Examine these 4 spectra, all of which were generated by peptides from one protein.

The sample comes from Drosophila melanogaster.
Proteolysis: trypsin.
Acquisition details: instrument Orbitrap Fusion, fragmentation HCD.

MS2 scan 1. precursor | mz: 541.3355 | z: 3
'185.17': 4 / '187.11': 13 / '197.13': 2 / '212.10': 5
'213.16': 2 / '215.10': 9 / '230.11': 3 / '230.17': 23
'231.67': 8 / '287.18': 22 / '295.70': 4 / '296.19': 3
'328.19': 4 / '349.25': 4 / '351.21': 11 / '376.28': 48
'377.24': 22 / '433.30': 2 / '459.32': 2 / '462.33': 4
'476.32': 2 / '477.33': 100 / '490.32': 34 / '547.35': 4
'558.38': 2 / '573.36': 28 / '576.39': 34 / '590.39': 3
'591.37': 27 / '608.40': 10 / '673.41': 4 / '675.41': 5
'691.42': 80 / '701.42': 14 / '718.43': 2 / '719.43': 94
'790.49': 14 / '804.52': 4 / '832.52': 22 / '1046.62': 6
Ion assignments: 376.28 y1+ +K[TMT6plex], 477.33 y2+ +T, 576.39 y3+ +V, 691.42 y4+ +D, 790.49 y5+ +V, 377.24 b1+ +[TMT6plex]-F, 490.32 b2+ +I, 591.37 b3+ +T, 719.43 b4+ +Q, 832.52 b5+ +I, 1046.62 b7+ +VD, 459.32 y2-H2O+, 558.38 y3-H2O+, 673.41 y4-H2O+, 573.36 b3-H2O+, 701.42 b4-H2O+, 349.25 a1+, 462.33 a2+, 804.52 a5+, 185.17 IV-CO internal, 187.11 VD-CO internal, 212.10 TQ-H2O internal, 213.16 IV internal, 215.10 VD internal, 230.11 TQ internal, 328.19 IVD internal, 230.17 whole tag
Likeliest peptide: [TMT6plex]-FITQIVDVTK[TMT6plex]
Posterior probability: 0.99

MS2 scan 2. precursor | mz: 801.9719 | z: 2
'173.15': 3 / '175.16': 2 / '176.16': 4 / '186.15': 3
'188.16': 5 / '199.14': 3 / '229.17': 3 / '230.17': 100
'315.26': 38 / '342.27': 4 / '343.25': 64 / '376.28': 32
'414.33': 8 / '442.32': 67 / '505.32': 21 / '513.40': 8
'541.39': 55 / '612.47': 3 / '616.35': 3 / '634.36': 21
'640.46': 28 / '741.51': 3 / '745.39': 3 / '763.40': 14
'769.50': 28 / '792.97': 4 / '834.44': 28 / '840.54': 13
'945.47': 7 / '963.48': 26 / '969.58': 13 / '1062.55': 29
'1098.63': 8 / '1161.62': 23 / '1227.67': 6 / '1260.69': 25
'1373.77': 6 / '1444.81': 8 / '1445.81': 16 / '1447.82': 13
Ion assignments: 376.28 y1+ +K[TMT6plex], 505.32 y2+ +E, 634.36 y3+ +E, 763.40 y4+ +E, 834.44 y5+ +A, 963.48 y6+ +E, 1062.55 y7+ +V, 1161.62 y8+ +V, 1260.69 y9+ +V, 343.25 b1+ +[TMT6plex]-I, 442.32 b2+ +V, 541.39 b3+ +V, 640.46 b4+ +V, 769.50 b5+ +E, 840.54 b6+ +A, 969.58 b7+ +E, 1098.63 b8+ +E, 1227.67 b9+ +E, 616.35 y3-H2O+, 745.39 y4-H2O+, 945.47 y6-H2O+, 315.26 a1+, 414.33 a2+, 513.40 a3+, 612.47 a4+, 741.51 a5+, 792.97 p-H2O++, 199.14 VV internal, 230.17 whole tag
Likeliest peptide: [TMT6plex]-IVVVEAEEEK[TMT6plex]
Posterior probability: 0.99

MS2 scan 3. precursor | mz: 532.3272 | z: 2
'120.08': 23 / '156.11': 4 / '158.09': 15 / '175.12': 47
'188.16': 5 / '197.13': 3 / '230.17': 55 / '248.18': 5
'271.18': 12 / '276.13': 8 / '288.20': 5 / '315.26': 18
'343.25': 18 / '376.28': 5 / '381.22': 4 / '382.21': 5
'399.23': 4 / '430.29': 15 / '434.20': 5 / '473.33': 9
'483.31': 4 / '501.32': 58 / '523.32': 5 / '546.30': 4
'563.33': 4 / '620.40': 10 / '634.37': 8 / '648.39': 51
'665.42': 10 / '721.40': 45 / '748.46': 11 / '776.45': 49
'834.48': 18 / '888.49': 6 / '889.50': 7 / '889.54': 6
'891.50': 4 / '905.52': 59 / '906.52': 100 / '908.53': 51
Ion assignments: 175.12 y1+ +R, 288.20 y2+ +L, 563.33 y4+ +FQ, 634.37 y5+ +A, 721.40 y6+ +S, 343.25 b1+ +[TMT6plex]-I, 430.29 b2+ +S, 501.32 b3+ +A, 648.39 b4+ +F, 776.45 b5+ +Q, 889.54 b6+ +L, 158.09 y1-NH3+, 271.18 y2-NH3+, 399.23 y3-NH3+, 546.30 y4-NH3+, 483.31 b3-H2O+, 315.26 a1+, 473.33 a3+, 620.40 a4+, 748.46 a5+, 523.32 p-H2O++, 276.13 FQ internal, 434.20 SAFQ internal, 120.08 immonium F, 230.17 whole tag
Likeliest peptide: [TMT6plex]-ISAFQLR
Posterior probability: 0.99

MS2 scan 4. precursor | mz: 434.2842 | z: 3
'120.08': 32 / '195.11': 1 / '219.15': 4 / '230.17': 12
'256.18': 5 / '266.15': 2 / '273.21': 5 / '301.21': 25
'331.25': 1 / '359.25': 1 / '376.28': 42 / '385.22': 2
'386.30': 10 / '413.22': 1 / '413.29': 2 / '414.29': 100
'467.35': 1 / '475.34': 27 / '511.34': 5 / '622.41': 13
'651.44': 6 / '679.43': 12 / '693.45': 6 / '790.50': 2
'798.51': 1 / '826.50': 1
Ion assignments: 376.28 y1+ +K[TMT6plex], 475.34 y2+ +V, 622.41 y3+ +F, 693.45 y4+ +A, 790.50 y5+ +P, 301.21 b1+ +[TMT6plex]-A, 414.29 b2+ +L, 511.34 b3+ +P, 679.43 b5+ +PA, 826.50 b6+ +F, 359.25 y1-NH3+, 273.21 a1+, 386.30 a2+, 651.44 a5+, 798.51 a6+, 195.11 PP internal, 266.15 PPA internal, 413.22 PPAF internal, 120.08 immonium F, 230.17 whole tag
Likeliest peptide: [TMT6plex]-ALPPAFVK[TMT6plex]
Posterior probability: 0.99

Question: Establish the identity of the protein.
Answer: Titin (sls, Q9I7U4).